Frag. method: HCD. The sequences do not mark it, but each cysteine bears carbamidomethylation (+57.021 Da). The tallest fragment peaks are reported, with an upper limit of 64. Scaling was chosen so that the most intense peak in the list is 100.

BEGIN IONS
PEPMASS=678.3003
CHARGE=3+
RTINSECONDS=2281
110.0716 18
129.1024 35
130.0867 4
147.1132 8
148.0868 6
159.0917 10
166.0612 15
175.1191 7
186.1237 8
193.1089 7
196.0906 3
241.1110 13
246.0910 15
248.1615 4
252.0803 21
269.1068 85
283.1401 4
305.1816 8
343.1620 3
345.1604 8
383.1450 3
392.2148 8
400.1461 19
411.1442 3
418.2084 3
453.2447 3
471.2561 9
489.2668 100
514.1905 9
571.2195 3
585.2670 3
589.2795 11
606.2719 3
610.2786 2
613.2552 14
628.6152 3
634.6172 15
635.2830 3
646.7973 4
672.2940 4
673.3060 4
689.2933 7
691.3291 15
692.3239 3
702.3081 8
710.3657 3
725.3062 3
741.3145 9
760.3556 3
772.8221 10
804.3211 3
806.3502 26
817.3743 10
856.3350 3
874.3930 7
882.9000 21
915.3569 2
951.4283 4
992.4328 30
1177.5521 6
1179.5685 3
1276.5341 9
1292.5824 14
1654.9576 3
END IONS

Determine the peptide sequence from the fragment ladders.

For the precursor at m/z 678.3003 in charge state 3+, the neutral mass is 2031.879 Da.

For the y series, read from the C-terminus and start from water plus a proton (19.018):
y1 147.1132: +128.0954 = K
y2 248.1615: +101.0483 = T
y3 305.1816: +57.0201 = G
y4 392.2148: +87.0332 = S
y5 489.2668: +97.0520 = P
y7 691.3291: +202.0623 = a gap that could be A + M, or D + S
y8 806.3502: +115.0211 = D
y9 992.4328: +186.0826 = W
y11 1177.5521: +185.1193 = a gap that could be G + K
y12 1292.5824: +115.0303 = possibly D
Delta mass, final y ion to intact peptide (MH+): 740.30 = an unread stretch

b series (read from the N-terminus; start 1.007, a proton):
b2 269.1068: +268.0995 = a gap that could be H + M
b3 400.1461: +131.0393 = M
b4 514.1905: +114.0444 = N
b5 613.2552: +99.0647 = V
b6 741.3145: +128.0593 = Q
b7 856.3350: +115.0205 = possibly D

That gives [gap 268.0995]MNVQ[gap 115.0205][gap 185.1193]WD[gap 202.0623]PSGTK; these steps do not settle the rest.

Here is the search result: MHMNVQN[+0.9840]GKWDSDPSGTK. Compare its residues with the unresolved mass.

MH accounts for the 268.0995 gap (calc. 268.099).
N[+0.9840] accounts for the 115.0205 gap (calc. 115.027).
GK accounts for the 185.1193 gap (calc. 185.116).
SD accounts for the 202.0623 gap (calc. 202.059).
The peptide's calculated mass is 2031.878 Da.

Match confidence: very strong
Peaks accounted for:
- 110.0716: Imm-H
- 129.1024: y1-H2O
- 130.0867: y1-NH3
- 147.1132: y1
- 159.0917: Imm-W
- 186.1237: internal GK
- 241.1110: a2
- 246.0910: internal MN
- 248.1615: y2
- 269.1068: b2
- 305.1816: y3
- 343.1620: internal VQN[+0.9840]
- 345.1604: internal MNV
- 392.2148: y4
- 400.1461: b3
- 471.2561: y5-H2O
- 489.2668: y5
- 514.1905: b4
- 585.2670: a5
- 589.2795: y11²⁺
- 613.2552: b5
- 634.6172: y17³⁺
- 646.7973: y12²⁺
- 672.2940: prec-H2O³⁺
- 673.3060: y7-H2O
- 691.3291: y7
- 702.3081: y13-NH3²⁺
- 741.3145: b6
- 760.3556: y14²⁺
- 772.8221: b13²⁺
- 806.3502: y8
- 817.3743: y15²⁺
- 856.3350: b7
- 874.3930: y16-NH3²⁺
- 882.9000: y16²⁺
- 951.4283: y17²⁺
- 992.4328: y9
- 1177.5521: y11
- 1292.5824: y12